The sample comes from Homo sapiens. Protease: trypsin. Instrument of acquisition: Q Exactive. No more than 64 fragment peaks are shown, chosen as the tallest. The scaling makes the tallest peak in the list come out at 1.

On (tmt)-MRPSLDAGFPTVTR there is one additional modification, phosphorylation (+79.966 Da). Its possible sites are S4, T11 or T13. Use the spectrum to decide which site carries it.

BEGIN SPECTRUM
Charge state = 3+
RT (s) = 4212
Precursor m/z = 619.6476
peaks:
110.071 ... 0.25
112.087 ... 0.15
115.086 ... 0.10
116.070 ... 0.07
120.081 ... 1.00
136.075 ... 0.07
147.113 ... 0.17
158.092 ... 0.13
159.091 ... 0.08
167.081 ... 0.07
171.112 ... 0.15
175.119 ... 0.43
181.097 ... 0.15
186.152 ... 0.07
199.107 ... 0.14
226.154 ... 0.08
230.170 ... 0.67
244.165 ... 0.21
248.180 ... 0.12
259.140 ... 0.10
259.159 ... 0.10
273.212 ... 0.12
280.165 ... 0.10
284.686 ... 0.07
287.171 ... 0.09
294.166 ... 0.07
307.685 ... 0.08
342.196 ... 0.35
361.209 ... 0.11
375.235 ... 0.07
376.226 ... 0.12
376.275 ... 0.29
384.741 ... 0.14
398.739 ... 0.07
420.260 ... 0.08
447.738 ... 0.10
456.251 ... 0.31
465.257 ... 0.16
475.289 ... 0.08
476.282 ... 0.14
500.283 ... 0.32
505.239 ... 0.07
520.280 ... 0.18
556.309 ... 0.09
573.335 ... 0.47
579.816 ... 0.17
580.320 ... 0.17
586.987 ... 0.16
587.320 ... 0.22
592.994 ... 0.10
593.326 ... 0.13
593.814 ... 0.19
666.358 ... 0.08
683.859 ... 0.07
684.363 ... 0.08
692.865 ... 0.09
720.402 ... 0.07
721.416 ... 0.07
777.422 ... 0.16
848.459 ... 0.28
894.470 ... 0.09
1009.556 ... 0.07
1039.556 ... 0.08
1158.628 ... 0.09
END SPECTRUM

A fit to y5 at 573.335, y7 at 777.422 and y8 at 848.459 is obtained with S4 and not with T11. Modification at S4 explains y5 at 573.335, y7 at 777.422 and y8 at 848.459; modification at T13 does not. (tmt)-MRPS(ph)LDAGFPTVTR, with S4 as the site.

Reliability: 0.99
Ions assigned:
112.087,immonium R-NH3
120.081,immonium F
158.092,y1-NH3
171.112,PT-CO internal
175.119,y1
181.097,PT-H2O internal
199.107,PT internal
230.170,whole tag
259.140,y2-NH3
259.159,b2++
287.171,y5++
307.685,b3++
342.196,b4-H3PO4++
361.209,b1
375.235,y3
398.739,b5-H3PO4++
456.251,b6-H3PO4++
476.282,y4
500.283,b2-NH3
505.239,b6++
520.280,b8-H3PO4++
556.309,y5-NH3
573.335,y5
586.987,precursor-H3PO4+++
587.320,precursor-H3PO4+++ iso1
593.814,b9-H3PO4++
692.865,b11-H3PO4++
720.402,y6
777.422,y7
848.459,y8
1039.556,b8-H3PO4